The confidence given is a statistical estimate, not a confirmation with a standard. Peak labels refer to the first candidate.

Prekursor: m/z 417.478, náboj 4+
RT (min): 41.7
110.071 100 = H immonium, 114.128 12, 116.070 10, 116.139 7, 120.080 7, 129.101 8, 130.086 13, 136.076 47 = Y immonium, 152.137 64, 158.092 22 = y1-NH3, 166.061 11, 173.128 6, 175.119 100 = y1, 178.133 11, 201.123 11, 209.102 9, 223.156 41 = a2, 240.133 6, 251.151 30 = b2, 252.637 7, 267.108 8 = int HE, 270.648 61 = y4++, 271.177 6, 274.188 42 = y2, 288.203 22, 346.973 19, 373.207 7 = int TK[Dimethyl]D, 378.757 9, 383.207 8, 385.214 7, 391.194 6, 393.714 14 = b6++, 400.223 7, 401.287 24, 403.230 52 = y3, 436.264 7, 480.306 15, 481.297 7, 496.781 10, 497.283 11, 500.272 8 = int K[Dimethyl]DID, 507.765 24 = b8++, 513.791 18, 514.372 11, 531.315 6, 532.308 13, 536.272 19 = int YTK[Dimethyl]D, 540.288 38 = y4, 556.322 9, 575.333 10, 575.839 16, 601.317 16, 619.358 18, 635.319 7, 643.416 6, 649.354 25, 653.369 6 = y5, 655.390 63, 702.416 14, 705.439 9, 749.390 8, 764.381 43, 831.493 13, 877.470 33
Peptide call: HLYTK[Dimethyl]DIDIHEVR
Match probability: 85%
Competing matches: none in contention
Modifications: dimethylation on K5
Formula: C75H119N21O22
Monoisotopic mass: 1665.8839 Da
Matched intensity: 48%
Cleavages seen: 7 of 12
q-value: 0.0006
Organism: Mus musculus
Measured neutral mass: 1665.883 Da
Stretches of unproven order: H1-L2, Y3-D6, I7-D8

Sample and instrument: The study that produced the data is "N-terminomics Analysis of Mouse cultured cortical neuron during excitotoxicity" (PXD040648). Material from Mus musculus was analysed. The protease here was trypsin. Fragmentation was carried out by HCD, with LTQ Orbitrap as the instrument.